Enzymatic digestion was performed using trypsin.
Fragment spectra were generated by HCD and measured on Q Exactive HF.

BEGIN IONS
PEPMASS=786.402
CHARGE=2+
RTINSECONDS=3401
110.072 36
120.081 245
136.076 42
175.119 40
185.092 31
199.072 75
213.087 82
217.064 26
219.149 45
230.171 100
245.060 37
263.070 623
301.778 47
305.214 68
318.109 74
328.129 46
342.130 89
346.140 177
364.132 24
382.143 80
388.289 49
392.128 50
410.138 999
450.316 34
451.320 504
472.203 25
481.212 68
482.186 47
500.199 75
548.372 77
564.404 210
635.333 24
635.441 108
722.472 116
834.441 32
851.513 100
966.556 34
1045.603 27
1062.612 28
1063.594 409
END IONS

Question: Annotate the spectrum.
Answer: y1 +K[+304.2071] (451.320), y2 +I (564.404), y3 +A (635.441), y4 +S (722.472), y5 +E (851.513), y7 +PD (1063.594), b2 +M[+15.9949]D (263.070), b3 +F (410.138), b2-CH4SO (199.072), b2-H2O (245.060), b3-CH4SO (346.140), b3-H2O (392.128), a3 (382.143), internal-PD-CO (185.092), internal-PD (213.087), internal-PDE (342.130), internal-PDESA (500.199), immonium F (120.081), cleaved tag (305.214)

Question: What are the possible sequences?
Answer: M[+15.9949]DFVPDESAIK[+304.2071]
Reliability: 99%

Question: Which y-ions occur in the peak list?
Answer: y1, y2, y3, y4, y5 and y7.

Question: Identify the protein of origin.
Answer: Small ribosomal subunit protein eS17z (RPS17A, P49205), residues 82 to 92 (other genes whose proteins hold it: 3).

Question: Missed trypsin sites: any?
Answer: Missed sites: 0.